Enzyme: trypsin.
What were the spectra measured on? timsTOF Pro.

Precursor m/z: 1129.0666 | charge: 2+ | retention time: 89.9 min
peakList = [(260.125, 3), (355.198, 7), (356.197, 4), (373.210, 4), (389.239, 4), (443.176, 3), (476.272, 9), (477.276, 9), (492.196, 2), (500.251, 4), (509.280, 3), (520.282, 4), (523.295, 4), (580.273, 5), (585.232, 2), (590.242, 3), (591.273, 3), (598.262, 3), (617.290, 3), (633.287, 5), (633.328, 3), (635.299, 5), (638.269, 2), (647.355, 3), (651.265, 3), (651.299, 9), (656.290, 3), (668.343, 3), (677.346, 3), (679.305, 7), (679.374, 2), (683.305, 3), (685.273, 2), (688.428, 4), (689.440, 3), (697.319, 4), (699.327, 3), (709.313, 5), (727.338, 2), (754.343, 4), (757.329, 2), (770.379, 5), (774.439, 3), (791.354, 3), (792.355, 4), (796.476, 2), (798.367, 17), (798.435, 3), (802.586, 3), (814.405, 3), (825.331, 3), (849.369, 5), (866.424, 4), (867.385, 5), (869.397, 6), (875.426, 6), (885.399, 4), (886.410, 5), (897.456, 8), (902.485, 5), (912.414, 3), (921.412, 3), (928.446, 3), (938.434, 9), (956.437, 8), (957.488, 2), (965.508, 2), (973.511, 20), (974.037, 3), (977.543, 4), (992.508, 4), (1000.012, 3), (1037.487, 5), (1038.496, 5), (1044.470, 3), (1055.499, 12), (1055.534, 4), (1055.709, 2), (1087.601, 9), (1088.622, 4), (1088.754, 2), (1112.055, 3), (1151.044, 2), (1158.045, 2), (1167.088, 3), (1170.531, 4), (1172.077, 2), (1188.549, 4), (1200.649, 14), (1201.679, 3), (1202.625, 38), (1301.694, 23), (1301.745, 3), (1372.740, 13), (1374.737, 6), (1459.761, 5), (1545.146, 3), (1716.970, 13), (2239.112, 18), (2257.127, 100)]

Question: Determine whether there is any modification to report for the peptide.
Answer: None.

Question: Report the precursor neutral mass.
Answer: 2256.119 Da, calculated as (m/z − 1.00728) × 2.

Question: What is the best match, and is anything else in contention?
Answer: ATSIYDFSAVDIDGNLVSLEK (confidence 99%)

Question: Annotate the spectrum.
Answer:
mz,ion
260.13,b3
355.20,b4-H2O
373.21,b4
389.24,y3
476.27,y4
633.29,b6-H2O
651.30,b6
688.43,y6
798.37,b7
867.39,b8-H2O
885.40,b8
928.45,a9
938.43,b9-H2O
956.44,b9
957.49,y9-NH3
1037.49,b10-H2O
1038.50,b10-H2O+i
1055.50,b10
1087.60,y10
1170.53,b11
1202.63,y11
1301.69,y12
1372.74,y13
1459.76,y14
2257.13,precursor

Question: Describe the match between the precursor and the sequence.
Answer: The deviation from the calculated m/z of 1129.0654 is +1.1 ppm.

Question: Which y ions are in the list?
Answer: y3, y4, y6, y10, y11, y12, y13 and y14.

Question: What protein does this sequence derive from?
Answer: Glutathione peroxidase (gpx4a, A0A8D0CNF0, Sander lucioperca), residues 27 to 47.

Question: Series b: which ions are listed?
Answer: b3, b4, b6, b7, b8, b9, b10 and b11.